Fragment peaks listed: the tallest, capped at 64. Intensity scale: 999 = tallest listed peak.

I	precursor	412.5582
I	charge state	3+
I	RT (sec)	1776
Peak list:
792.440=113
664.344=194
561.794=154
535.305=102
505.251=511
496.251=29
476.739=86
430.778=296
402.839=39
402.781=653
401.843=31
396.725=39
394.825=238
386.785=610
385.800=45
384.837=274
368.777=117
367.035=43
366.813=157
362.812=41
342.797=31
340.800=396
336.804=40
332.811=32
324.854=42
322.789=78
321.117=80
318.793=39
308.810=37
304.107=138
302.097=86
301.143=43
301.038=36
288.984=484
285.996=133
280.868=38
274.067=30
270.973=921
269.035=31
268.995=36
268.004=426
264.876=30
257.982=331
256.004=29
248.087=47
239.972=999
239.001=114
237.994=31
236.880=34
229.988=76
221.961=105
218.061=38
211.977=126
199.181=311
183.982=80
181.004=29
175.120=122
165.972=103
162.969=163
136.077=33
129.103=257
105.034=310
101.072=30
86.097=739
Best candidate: LIGC[Carbamidomethyl]KETMKR, probability 0.99
Modified residues: carbamidomethylation on C4 | Calculated mass: 1234.6526 Da | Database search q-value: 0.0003 | Residues the ladder does not order: T7-K9
Peak annotations: 175.120: y1 +R, 535.305: y4 +TMK, 664.344: y5 +E, 792.440: y6 +K, 396.725: y6 2+, 476.739: y7 2+ +C[Carbamidomethyl], 505.251: y8 2+ +G, 561.794: y9 2+ +I, 496.251: y8-H2O 2+, 199.181: a2, 86.097: Imm-L/I

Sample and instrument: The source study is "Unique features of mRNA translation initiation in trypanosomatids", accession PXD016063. The study covers Leishmania tarentolae and Trypanosoma cruzi strain CL Brener. Enzymatic digestion was performed using trypsin. Acquisition instrument: Q Exactive.